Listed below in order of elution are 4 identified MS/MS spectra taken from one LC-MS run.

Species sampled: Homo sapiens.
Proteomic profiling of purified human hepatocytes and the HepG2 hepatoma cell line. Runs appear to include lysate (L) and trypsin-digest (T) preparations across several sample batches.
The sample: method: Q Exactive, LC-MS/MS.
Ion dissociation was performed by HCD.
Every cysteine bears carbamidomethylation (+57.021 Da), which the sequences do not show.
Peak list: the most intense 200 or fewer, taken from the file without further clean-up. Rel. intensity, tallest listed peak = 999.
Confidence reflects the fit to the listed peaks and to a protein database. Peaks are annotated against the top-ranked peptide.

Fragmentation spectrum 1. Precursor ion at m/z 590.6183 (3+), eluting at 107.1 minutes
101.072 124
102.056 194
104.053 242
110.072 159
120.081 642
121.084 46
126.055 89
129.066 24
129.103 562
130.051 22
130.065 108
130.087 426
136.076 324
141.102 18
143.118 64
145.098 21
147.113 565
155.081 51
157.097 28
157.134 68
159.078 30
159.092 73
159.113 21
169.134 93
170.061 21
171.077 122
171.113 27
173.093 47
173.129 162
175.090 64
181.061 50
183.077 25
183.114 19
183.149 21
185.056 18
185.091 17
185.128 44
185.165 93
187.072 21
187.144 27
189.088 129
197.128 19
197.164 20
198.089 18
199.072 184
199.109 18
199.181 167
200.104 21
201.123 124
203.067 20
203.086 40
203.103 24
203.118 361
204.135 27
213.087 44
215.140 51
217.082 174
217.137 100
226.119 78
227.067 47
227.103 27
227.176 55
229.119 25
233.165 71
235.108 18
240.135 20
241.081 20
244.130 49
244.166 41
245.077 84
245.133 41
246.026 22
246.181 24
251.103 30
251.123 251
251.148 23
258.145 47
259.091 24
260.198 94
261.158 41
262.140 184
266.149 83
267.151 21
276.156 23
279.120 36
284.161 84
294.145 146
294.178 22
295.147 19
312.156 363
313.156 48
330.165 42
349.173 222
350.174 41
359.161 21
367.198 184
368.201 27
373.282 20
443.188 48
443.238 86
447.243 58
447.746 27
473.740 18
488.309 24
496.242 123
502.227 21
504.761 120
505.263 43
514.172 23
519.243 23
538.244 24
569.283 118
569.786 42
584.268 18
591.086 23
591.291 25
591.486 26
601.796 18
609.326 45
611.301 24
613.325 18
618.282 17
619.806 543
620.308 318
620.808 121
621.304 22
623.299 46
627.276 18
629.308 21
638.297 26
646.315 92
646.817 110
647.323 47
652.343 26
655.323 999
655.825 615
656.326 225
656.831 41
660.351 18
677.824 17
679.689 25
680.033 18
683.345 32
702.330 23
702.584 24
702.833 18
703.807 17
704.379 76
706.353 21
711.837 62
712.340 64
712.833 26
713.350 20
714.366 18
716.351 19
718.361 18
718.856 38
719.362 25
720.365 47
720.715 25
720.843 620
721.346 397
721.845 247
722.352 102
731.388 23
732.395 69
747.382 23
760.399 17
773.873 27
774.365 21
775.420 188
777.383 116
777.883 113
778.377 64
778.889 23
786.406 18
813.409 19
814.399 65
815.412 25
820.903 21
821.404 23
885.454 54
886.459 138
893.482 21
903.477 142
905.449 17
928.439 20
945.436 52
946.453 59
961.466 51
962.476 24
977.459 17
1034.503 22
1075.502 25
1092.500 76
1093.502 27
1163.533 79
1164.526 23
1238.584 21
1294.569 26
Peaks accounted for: 147.113 -> y1 +K; 262.140 -> y2 +D; 349.173 -> y3 +S; 175.090 -> y3²⁺; 496.242 -> y4 +F; 609.326 -> y5 +L; 893.482 -> y7 +RQ; 447.243 -> y7²⁺; 504.761 -> y8²⁺ +D; 569.283 -> y9²⁺ +E; 619.806 -> y10²⁺ +T; 655.323 -> y11²⁺ +A; 720.843 -> y12²⁺ +M; 777.383 -> y13²⁺ +I; 820.903 -> y14²⁺ +S; 217.082 -> b2 +ES; 330.165 -> b3 +I; 129.103 -> y1-H2O; 130.087 -> y1-NH3; 244.130 -> y2-H2O; 646.315 -> y11-H2O²⁺; 646.817 -> y11-NH3²⁺; 711.837 -> y12-H2O²⁺; 199.072 -> b2-H2O; 312.156 -> b3-H2O; 702.330 -> b12-H2O²⁺; 102.056 -> a1; 189.088 -> a2; 145.098 -> internal AT-CO; 155.081 -> internal AT-H2O; 173.093 -> internal AT; 173.129 -> internal SI-CO; 183.114 -> internal SI-H2O; 185.056 -> internal SD-H2O; 201.123 -> internal SI; 203.067 -> internal SD; 203.086 -> internal MA; 217.137 -> internal IM-CO; 227.067 -> internal ED-H2O; 235.108 -> internal FS; 245.077 -> internal ED; 245.133 -> internal IM; 502.227 -> internal TEDR; 101.072 -> imm. Q; 104.053 -> imm. M; 120.081 -> imm. F; 121.084 -> imm. F iso1; 313.156 -> b3-H2O iso1; 350.174 -> y3 iso1; 447.746 -> y7²⁺ iso1; 505.263 -> y8²⁺ iso1; 569.786 -> y9²⁺ iso1; 620.308 -> y10²⁺ iso1; 620.808 -> y10²⁺ iso2; 621.304 -> y10²⁺ iso3; 647.323 -> y11-NH3²⁺ iso1; 655.825 -> y11²⁺ iso1; 656.326 -> y11²⁺ iso2; 656.831 -> y11²⁺ iso3; 702.833 -> b12-H2O²⁺ iso1; 712.340 -> y12-H2O²⁺ iso1; 721.346 -> y12²⁺ iso1; 721.845 -> y12²⁺ iso2; 722.352 -> y12²⁺ iso3; 777.883 -> y13²⁺ iso1; 821.404 -> y14²⁺ iso1
Candidate sequences:
#1 ESIMATEDRQLFSDK 99%

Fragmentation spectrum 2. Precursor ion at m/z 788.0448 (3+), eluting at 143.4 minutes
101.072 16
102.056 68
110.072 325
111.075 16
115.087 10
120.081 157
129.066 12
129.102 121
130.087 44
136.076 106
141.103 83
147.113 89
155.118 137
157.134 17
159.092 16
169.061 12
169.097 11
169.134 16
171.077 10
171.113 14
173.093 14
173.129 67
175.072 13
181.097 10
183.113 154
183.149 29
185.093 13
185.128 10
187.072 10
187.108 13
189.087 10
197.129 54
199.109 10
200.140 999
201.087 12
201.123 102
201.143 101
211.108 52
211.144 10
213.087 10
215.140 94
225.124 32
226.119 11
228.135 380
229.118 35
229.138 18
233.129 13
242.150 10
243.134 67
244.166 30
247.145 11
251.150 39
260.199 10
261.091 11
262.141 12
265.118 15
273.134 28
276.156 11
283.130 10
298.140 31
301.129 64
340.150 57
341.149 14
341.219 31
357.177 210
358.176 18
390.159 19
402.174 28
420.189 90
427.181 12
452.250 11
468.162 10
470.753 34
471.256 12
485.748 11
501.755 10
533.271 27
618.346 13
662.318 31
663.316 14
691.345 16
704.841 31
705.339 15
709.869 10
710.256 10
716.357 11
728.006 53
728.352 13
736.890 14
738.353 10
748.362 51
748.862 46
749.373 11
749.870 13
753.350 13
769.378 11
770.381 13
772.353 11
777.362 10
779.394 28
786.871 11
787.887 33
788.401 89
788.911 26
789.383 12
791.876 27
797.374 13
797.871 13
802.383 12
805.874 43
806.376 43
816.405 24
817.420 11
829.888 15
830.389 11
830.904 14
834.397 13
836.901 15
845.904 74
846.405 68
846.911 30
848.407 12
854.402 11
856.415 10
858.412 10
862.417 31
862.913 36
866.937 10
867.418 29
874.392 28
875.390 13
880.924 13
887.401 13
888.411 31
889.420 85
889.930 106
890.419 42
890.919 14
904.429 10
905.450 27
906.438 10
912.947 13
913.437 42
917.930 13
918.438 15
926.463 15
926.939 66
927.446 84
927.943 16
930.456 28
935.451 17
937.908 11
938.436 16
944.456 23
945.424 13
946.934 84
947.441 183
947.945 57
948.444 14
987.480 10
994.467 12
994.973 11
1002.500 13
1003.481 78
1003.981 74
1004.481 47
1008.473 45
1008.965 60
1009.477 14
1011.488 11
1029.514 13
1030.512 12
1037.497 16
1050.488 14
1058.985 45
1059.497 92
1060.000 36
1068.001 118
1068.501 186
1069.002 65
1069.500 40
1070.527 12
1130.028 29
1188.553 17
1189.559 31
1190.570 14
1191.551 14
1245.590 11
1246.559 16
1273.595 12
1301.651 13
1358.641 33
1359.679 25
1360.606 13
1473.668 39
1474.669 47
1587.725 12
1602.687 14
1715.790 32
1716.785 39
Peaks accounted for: 283.130 -> y2 +YT; 420.189 -> y3 +H; 533.271 -> y4 +L; 662.318 -> y5 +E; 874.392 -> y7 +PD; 945.424 -> y8 +A; 1188.553 -> y10 +SR; 1301.651 -> y11 +I; 797.374 -> y13²⁺ +YE; 845.904 -> y14²⁺ +P; 889.420 -> y15²⁺ +S; 946.934 -> y16²⁺ +D; 1003.481 -> y17²⁺ +I; 1068.001 -> y18²⁺ +E; 228.135 -> b2 +NI; 357.177 -> b3 +E; 769.378 -> b7; 102.056 -> y1-H2O; 265.118 -> y2-H2O; 402.174 -> y3-H2O; 836.901 -> y14-H2O²⁺; 880.924 -> y15-NH3²⁺; 938.436 -> y16-NH3²⁺; 994.467 -> y17-H2O²⁺; 1058.985 -> y18-H2O²⁺; 1059.497 -> y18-NH3²⁺; 211.108 -> b2-NH3; 340.150 -> b3-NH3; 452.250 -> b4-H2O; 906.438 -> b16-H2O²⁺; 200.140 -> a2; 141.103 -> internal AP-CO; 169.097 -> internal AP; 173.129 -> internal IS-CO; 183.113 -> internal IS-H2O; 185.093 -> internal SP; 201.123 -> internal IS; 213.087 -> internal PD; 215.140 -> internal IE-CO; 225.124 -> internal IE-H2O; 229.118 -> internal ID; 243.134 -> internal IE; 251.150 -> internal LH; 273.134 -> internal HY-CO; 301.129 -> internal HY; 110.072 -> imm. H; 136.076 -> imm. Y; 111.075 -> imm. H iso1; 201.143 -> a2 iso1; 229.138 -> b2 iso1; 663.316 -> y5 iso1; 797.871 -> y13²⁺ iso1; 846.405 -> y14²⁺ iso1; 846.911 -> y14²⁺ iso2; 875.390 -> y7 iso1; 889.930 -> y15²⁺ iso1; 947.441 -> y16²⁺ iso1; 947.945 -> y16²⁺ iso2; 948.444 -> y16²⁺ iso3; 994.973 -> y17-H2O²⁺ iso1; 1003.981 -> y17²⁺ iso1; 1004.481 -> y17²⁺ iso2; 1060.000 -> y18-NH3²⁺ iso1; 1068.501 -> y18²⁺ iso1; 1069.002 -> y18²⁺ iso2; 1069.500 -> y18²⁺ iso3
Candidate sequences:
#1 NIEIDSPYEISRAPDELHYT 99%

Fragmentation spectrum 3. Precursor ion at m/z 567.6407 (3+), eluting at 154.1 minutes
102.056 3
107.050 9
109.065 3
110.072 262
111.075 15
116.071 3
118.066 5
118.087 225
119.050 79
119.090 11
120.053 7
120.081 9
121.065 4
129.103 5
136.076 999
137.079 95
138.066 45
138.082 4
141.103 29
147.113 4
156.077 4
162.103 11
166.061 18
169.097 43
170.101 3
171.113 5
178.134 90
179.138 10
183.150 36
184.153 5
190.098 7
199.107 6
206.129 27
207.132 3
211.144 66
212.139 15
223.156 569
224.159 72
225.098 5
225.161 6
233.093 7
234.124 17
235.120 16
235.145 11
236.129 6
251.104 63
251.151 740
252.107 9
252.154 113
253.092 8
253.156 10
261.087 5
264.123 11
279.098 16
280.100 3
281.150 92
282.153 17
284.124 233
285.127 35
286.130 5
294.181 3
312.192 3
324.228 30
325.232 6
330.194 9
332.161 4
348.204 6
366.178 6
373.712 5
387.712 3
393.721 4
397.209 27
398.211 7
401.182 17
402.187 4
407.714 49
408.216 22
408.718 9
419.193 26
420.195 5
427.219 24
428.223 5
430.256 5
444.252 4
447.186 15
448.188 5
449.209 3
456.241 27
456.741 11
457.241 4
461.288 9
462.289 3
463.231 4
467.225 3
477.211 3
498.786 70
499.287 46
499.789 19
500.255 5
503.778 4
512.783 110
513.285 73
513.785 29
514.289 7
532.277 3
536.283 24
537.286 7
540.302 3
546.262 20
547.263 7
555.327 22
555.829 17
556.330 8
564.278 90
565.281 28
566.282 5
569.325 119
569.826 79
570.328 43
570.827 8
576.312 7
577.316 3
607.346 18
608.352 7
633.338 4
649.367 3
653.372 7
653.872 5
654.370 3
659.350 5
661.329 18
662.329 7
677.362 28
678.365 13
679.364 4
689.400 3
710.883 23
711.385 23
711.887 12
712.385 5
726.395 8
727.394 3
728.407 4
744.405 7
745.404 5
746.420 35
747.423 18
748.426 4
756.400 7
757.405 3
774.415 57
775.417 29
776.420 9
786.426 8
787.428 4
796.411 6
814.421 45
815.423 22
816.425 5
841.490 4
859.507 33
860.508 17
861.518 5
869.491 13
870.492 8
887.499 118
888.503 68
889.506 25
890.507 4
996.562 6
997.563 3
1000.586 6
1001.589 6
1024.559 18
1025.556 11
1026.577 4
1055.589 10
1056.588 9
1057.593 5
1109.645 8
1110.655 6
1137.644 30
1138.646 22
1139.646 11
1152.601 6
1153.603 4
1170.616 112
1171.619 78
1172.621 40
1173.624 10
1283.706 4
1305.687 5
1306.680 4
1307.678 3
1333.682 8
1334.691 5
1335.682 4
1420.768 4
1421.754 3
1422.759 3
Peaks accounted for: 118.087 -> y1 +V; 281.150 -> y2 +Y; 251.151 -> b2 +HL; 348.204 -> b3 +P; 677.362 -> b6 +TLD; 814.421 -> b7 +H; 407.714 -> b7²⁺; 456.241 -> b8²⁺ +P; 1024.559 -> b9 +I; 512.783 -> b9²⁺; 1137.644 -> b10 +I; 569.325 -> b10²⁺; 653.372 -> b12²⁺ +PA; 1420.768 -> b13 +D; 710.883 -> b13²⁺; 449.209 -> y4-H2O; 330.194 -> b3-H2O; 659.350 -> b6-H2O; 796.411 -> b7-H2O; 503.778 -> b9-H2O²⁺; 223.156 -> a2; 649.367 -> a6; 786.426 -> a7; 996.562 -> a9; 1109.645 -> a10; 141.103 -> internal PA-CO; 169.097 -> internal PA; 171.113 -> internal PT-CO; 183.150 -> internal LP-CO; 199.107 -> internal PT; 211.144 -> internal LP; 225.098 -> internal DH-CO; 235.120 -> internal HP; 251.104 -> internal DY-CO; 253.092 -> internal DH; 279.098 -> internal DY; 284.124 -> internal PAD; 294.181 -> internal LPT-H2O; 312.192 -> internal LPT; 324.228 -> internal PII; 366.178 -> internal LDH; 397.209 -> internal IPAD; 427.219 -> internal PTLD; 447.186 -> internal PADY; 461.288 -> internal HPII; 463.231 -> internal LDHP; 467.225 -> internal TLDH; 564.278 -> internal PTLDH; 607.346 -> internal PIIPAD; 661.329 -> internal PTLDHP; 110.072 -> imm. H; 136.076 -> imm. Y; 111.075 -> imm. H iso1; 119.090 -> y1 iso1; 137.079 -> imm. Y iso1; 138.082 -> imm. Y iso2; 170.101 -> internal PA iso1; 184.153 -> internal LP-CO iso1; 224.159 -> a2 iso1; 225.161 -> a2 iso2; 252.107 -> internal DY-CO iso1; 252.154 -> b2 iso1; 253.156 -> b2 iso2; 280.100 -> internal DY iso1; 282.153 -> y2 iso1; 285.127 -> internal PAD iso1; 286.130 -> internal PAD iso2; 325.232 -> internal PII iso1; 398.211 -> internal IPAD iso1; 408.216 -> b7²⁺ iso1; 408.718 -> b7²⁺ iso2; 428.223 -> internal PTLD iso1; 448.188 -> internal PADY iso1; 456.741 -> b8²⁺ iso1; 457.241 -> b8²⁺ iso2; 462.289 -> internal HPII iso1; 513.285 -> b9²⁺ iso1; 513.785 -> b9²⁺ iso2; 514.289 -> b9²⁺ iso3; 565.281 -> internal PTLDH iso1; 566.282 -> internal PTLDH iso2; 569.826 -> b10²⁺ iso1; 570.328 -> b10²⁺ iso2; 570.827 -> b10²⁺ iso3; 608.352 -> internal PIIPAD iso1; 653.872 -> b12²⁺ iso1; 654.370 -> b12²⁺ iso2; 662.329 -> internal PTLDHP iso1; 678.365 -> b6 iso1; 679.364 -> b6 iso2; 711.385 -> b13²⁺ iso1; 711.887 -> b13²⁺ iso2; 712.385 -> b13²⁺ iso3; 787.428 -> a7 iso1; 815.423 -> b7 iso1; 816.425 -> b7 iso2; 997.563 -> a9 iso1; 1025.556 -> b9 iso1; 1110.655 -> a10 iso1; 1138.646 -> b10 iso1; 1139.646 -> b10 iso2
Candidate sequences:
#1 HLPTLDHPIIPADYV 99%

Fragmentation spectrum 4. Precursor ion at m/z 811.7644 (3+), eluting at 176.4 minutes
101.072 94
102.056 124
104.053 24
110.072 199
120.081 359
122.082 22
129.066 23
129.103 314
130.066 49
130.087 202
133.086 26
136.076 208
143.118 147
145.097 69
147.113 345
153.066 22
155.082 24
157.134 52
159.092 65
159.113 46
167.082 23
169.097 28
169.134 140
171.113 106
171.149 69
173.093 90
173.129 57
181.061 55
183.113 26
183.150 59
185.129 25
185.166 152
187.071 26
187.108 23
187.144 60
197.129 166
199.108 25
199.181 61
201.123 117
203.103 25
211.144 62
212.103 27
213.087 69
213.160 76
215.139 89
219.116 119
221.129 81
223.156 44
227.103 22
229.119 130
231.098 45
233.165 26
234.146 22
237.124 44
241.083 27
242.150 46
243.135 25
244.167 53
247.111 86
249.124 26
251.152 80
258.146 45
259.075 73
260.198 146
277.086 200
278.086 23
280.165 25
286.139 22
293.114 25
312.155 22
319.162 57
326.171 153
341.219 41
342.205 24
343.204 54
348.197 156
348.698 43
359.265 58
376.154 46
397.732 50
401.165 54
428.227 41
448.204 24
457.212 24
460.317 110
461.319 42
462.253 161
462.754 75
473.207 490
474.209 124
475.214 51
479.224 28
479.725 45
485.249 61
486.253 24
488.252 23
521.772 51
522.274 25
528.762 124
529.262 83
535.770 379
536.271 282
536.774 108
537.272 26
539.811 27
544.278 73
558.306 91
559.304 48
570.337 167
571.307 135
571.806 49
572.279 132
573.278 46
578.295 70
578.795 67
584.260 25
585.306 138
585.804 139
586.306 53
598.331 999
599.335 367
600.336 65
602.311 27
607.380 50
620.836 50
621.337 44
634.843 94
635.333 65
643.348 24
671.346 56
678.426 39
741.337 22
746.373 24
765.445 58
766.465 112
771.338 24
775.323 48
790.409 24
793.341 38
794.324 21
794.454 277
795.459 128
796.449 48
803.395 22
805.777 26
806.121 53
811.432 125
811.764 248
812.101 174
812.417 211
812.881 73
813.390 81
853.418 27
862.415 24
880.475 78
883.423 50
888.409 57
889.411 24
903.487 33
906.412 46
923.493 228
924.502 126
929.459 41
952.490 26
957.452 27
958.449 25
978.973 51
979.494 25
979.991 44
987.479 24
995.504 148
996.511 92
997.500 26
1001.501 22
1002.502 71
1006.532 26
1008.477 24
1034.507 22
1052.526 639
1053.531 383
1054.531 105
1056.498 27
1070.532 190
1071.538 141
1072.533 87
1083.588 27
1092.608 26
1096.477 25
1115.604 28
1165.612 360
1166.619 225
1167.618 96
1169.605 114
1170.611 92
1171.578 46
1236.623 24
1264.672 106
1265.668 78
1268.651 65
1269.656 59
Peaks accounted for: 147.113 -> y1 +K; 260.198 -> y2 +L; 359.265 -> y3 +V; 460.317 -> y4 +T; 607.380 -> y5 +F; 678.426 -> y6 +A; 765.445 -> y7 +S; 880.475 -> y8 +D; 995.504 -> y9 +D; 1052.526 -> y10 +G; 1165.612 -> y11 +I; 1264.672 -> y12 +V; 428.227 -> b4; 485.249 -> b5 +G; 598.331 -> b6 +I; 348.197 -> b7²⁺ +P; 794.454 -> b8 +V; 397.732 -> b8²⁺; 923.493 -> b9 +E; 462.253 -> b9²⁺; 1070.532 -> b10 +M(ox); 535.770 -> b10²⁺; 1169.605 -> b11 +V; 585.306 -> b11²⁺; 1268.651 -> b12 +V; 634.843 -> b12²⁺; 987.479 -> b19²⁺; 129.103 -> y1-H2O; 130.087 -> y1-NH3; 1034.507 -> y10-H2O; 1006.532 -> b10-CH4SO; 978.973 -> b19-NH3²⁺; 570.337 -> a6; 811.764 -> precursor³⁺; 143.118 -> internal GI-CO; 169.134 -> internal PV-CO; 171.113 -> internal GI; 173.129 -> internal TV-CO; 183.113 -> internal TV-H2O; 183.150 -> internal IP-CO; 185.166 -> internal VI-CO; 187.071 -> internal EG; 197.129 -> internal PV; 201.123 -> internal TV; 211.144 -> internal IP; 213.160 -> internal VI; 219.116 -> internal M(ox)V-CO; 221.129 -> internal FT-CO; 229.119 -> internal VE; 247.111 -> internal M(ox)V; 249.124 -> internal FT; 259.075 -> internal EM(ox)-H2O; 277.086 -> internal EM(ox); 286.139 -> internal IGD; 326.171 -> internal PVE; 376.154 -> internal VEM(ox); 401.165 -> internal IGDD; 473.207 -> internal PVEM(ox); 572.279 -> internal PVEM(ox)V; 671.346 -> internal PVEM(ox)VV; 102.056 -> imm. E; 104.053 -> imm. M; 120.081 -> imm. F; 278.086 -> internal EM(ox) iso1; 348.698 -> b7²⁺ iso1; 461.319 -> y4 iso1; 462.754 -> b9²⁺ iso1; 474.209 -> internal PVEM(ox) iso1; 475.214 -> internal PVEM(ox) iso2; 486.253 -> b5 iso1; 536.271 -> b10²⁺ iso1; 536.774 -> b10²⁺ iso2; 537.272 -> b10²⁺ iso3; 573.278 -> internal PVEM(ox)V iso1; 585.804 -> b11²⁺ iso1; 586.306 -> b11²⁺ iso2; 599.335 -> b6 iso1; 600.336 -> b6 iso2; 795.459 -> b8 iso1; 812.101 -> precursor³⁺ iso1; 924.502 -> b9 iso1; 996.511 -> y9 iso1; 1053.531 -> y10 iso1; 1054.531 -> y10 iso2; 1071.538 -> b10 iso1; 1072.533 -> b10 iso2; 1166.619 -> y11 iso1; 1167.618 -> y11 iso2; 1170.611 -> b11 iso1; 1265.668 -> y12 iso1; 1269.656 -> b12 iso1
Candidate sequences:
#1 ARAEGIPVEM(ox)VVIGDDSAFTVLK 99%